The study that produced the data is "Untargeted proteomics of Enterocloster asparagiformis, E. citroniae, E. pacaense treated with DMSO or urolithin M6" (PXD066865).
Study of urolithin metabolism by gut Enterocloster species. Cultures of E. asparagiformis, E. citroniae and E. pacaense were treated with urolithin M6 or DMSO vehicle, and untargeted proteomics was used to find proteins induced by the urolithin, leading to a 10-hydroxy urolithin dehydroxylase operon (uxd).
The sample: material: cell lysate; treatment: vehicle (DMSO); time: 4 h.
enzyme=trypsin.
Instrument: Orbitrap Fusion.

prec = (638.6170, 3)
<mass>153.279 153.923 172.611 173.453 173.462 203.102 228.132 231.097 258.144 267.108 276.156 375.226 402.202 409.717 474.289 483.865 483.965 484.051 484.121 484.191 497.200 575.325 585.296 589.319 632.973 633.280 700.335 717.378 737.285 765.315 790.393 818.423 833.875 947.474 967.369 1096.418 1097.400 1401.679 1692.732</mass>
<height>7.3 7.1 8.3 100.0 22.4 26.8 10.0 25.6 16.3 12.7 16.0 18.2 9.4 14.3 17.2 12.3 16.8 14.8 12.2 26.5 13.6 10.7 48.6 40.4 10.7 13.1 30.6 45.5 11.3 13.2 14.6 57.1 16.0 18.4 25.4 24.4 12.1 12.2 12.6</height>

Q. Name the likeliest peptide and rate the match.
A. TEEHPGNSDETQDVVEK
Confidence: secure

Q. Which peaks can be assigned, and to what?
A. 276.156 (y2); 375.226 (y3); 474.289 (y4); 589.319 (y5); 717.378 (y6); 818.423 (y7); 409.717 (y7++); 947.474 (y8); 231.097 (b2); 497.200 (b4); 765.315 (b7); 967.369 (b9); 484.191 (b9++); 1096.418 (b10); 258.144 (y2-H2O); 203.102 (a2); 267.108 (internal-EH)

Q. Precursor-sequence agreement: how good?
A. The calculated value is m/z 638.6168, and the resulting error is +0.3 ppm.

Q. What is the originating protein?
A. Antioxidant, AhpC/TSA family (CLOSTASPAR_00612, C0CUG3, [Clostridium] asparagiforme), residues 403 to 419.